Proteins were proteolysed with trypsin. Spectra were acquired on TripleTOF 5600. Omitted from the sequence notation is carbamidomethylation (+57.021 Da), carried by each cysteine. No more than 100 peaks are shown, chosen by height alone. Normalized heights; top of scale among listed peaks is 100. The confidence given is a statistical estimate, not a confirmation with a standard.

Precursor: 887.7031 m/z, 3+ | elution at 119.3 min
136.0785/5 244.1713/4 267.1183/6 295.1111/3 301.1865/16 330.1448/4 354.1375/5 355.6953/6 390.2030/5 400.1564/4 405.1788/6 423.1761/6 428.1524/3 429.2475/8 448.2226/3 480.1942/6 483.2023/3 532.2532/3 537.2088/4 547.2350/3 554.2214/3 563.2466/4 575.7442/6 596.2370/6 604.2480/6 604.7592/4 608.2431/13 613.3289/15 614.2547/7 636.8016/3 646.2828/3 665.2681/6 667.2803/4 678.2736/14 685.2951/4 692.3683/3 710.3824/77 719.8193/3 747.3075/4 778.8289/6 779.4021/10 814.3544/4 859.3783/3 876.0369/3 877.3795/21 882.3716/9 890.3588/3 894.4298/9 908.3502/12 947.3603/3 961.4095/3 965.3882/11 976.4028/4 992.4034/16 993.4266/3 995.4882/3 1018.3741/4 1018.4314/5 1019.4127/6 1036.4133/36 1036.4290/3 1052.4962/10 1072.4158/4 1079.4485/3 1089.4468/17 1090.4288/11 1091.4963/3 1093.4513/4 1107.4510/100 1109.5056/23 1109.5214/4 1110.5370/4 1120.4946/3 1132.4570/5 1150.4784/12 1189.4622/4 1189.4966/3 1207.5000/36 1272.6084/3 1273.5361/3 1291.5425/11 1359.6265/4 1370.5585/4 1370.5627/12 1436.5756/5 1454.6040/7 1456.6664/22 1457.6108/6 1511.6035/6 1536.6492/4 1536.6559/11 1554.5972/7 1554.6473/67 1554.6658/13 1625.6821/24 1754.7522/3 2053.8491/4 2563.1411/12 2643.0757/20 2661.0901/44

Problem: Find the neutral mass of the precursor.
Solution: Neutral mass: 2660.087 Da; formula: (m/z − 1.00728) × 3.

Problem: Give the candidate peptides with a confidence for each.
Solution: MYQGGAGGGEGAAPSYGGTDS(+79.97)PPSGAGPK
Chance of being right: 0.99

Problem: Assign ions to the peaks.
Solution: {"136.0785": "imm(Y)", "267.1183": "a2", "295.1111": "b2", "301.1865": "y3", "355.6953": "y8++", "390.2030": "y9-H3PO4++", "405.1788": "int. PSYG", "423.1761": "b3", "429.2475": "y5", "480.1942": "b4", "537.2088": "b5", "547.2350": "y11++", "563.2466": "int. PSYGGT", "575.7442": "y12++", "604.2480": "y13++", "608.2431": "b6", "613.3289": "y7", "636.8016": "y14-H3PO4++", "665.2681": "b7", "692.3683": "y8-H2O", "710.3824": "y8", "779.4021": "y9-H3PO4", "859.3783": "y9-H2O", "877.3795": "y9", "890.3588": "b10-H2O", "894.4298": "y10-H3PO4", "908.3502": "b10", "947.3603": "b11-H2O", "961.4095": "y21-H2O++", "965.3882": "b11", "992.4034": "y10", "995.4882": "y11-H3PO4", "1018.4314": "y23-H2O++", "1036.4133": "b12", "1052.4962": "y12-H3PO4", "1089.4468": "b13-H2O", "1090.4288": "b13-NH3", "1093.4513": "y11", "1107.4510": "b13", "1109.5214": "y13-H3PO4", "1132.4570": "y12-H2O", "1150.4784": "y12", "1189.4966": "y13-H2O", "1207.5000": "y13", "1272.6084": "y14-H3PO4", "1273.5361": "b15-H2O", "1291.5425": "b15", "1359.6265": "y15-H3PO4", "1370.5627": "y14", "1436.5756": "b16-H2O", "1454.6040": "b16", "1456.6664": "y16-H3PO4", "1457.6108": "y15", "1511.6035": "b17", "1536.6492": "y16-H2O", "1554.6473": "y16", "1625.6821": "y17", "2053.8491": "y23", "2661.0901": "precursor"}